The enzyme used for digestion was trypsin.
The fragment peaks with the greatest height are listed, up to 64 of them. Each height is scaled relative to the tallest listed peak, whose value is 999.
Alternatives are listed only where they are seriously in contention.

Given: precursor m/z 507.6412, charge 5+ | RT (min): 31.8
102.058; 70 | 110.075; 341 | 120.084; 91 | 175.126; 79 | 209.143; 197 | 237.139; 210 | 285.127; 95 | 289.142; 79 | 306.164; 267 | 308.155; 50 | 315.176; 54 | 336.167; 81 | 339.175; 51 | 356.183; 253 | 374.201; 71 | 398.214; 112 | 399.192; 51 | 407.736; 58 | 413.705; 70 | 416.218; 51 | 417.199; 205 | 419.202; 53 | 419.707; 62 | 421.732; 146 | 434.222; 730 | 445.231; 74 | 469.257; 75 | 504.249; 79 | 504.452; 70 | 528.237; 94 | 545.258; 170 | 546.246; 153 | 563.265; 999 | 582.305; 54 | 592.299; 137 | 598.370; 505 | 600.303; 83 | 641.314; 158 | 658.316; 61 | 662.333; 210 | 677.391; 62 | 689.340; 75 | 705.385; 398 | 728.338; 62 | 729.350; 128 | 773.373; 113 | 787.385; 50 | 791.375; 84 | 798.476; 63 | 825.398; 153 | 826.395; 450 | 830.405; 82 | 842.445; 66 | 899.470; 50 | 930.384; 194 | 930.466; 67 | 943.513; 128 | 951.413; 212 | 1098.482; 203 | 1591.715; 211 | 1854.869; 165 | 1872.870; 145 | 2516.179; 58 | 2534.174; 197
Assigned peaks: 306.164 [y2 +MR] | 434.222 [y3 +Q] | 563.265 [y4 +E] | 662.333 [y5 +V] | 791.375 [y6 +E] | 951.413 [y7 +C(+57.02)] | 1098.482 [y8 +F] | 1591.715 [y13] | 237.139 [b2 +HV] | 374.201 [b3 +H] | 445.231 [b4 +A] | 592.299 [b5 +F] | 705.385 [b6 +I] | 842.445 [b7 +H] | 421.732 [b7^2] | 943.513 [b8 +T] | 315.176 [b8^3] | 1872.870 [b16] | 417.199 [y3-NH3] | 545.258 [y4-H2O] | 546.246 [y4-NH3] | 773.373 [y6-H2O] | 356.183 [b3-H2O] | 1854.869 [b16-H2O] | 209.143 [a2] | 677.391 [a6] | 504.249 [parent-NH3^5] | 336.167 [HTP internal] | 469.257 [HAFI internal] | 641.314 [PTGTHF internal] | 110.075 [imm(H)] | 120.084 [imm(F)] | 504.452 [parent-NH3^5 M+1]
Likeliest peptide: HVHAFIHTPTGTHFC(+57.02)EVEQMR
Confidence: very strong
PTMs: carbamidomethylation on C15 | Theoretical neutral mass: 2533.1743 Da | Error: -1.9 ppm | Explained intensity: 66%